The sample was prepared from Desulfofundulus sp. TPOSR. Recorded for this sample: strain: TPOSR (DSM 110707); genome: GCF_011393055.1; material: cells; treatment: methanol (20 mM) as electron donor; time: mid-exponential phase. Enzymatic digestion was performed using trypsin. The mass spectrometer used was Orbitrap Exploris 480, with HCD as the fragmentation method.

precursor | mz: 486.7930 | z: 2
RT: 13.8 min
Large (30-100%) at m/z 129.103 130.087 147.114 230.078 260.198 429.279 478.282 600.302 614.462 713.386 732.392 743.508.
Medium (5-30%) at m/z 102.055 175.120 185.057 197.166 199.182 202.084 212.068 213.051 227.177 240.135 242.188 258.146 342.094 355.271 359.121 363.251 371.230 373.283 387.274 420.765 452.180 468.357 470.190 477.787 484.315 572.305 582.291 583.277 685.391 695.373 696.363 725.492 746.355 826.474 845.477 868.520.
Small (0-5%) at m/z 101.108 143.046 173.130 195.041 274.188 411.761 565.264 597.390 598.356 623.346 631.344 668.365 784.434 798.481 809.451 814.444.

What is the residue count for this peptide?
8 residues.

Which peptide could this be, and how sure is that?
1) DNEKIILK, very high, 99%

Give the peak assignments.
mz,ion
129.103,y1-H2O
147.114,y1
130.087,y1-NH3
600.302,b5
713.386,b6
260.198,y2
743.508,y6
478.282,parent-NH3^2
429.279,y7^2
230.078,b2
614.462,y5
373.283,y3
582.291,b5-H2O
359.121,b3
470.190,b4-NH3
826.474,b7
199.182,int II-CO
583.277,b5-NH3
420.765,y7-NH3^2
477.787,parent-H2O^2
242.188,y2-H2O
240.135,int EK-H2O
696.363,b6-NH3
102.055,E immonium
227.177,int II
213.051,b2-NH3
725.492,y6-H2O
202.084,a2
468.357,y4-H2O
685.391,a6
258.146,int EK
342.094,b3-NH3
484.315,int EKII
212.068,b2-H2O
572.305,a5
363.251,y6-H2O^2
695.373,b6-H2O
355.271,y3-H2O
371.230,int EKI
798.481,a7
101.108,K immonium
809.451,b7-NH3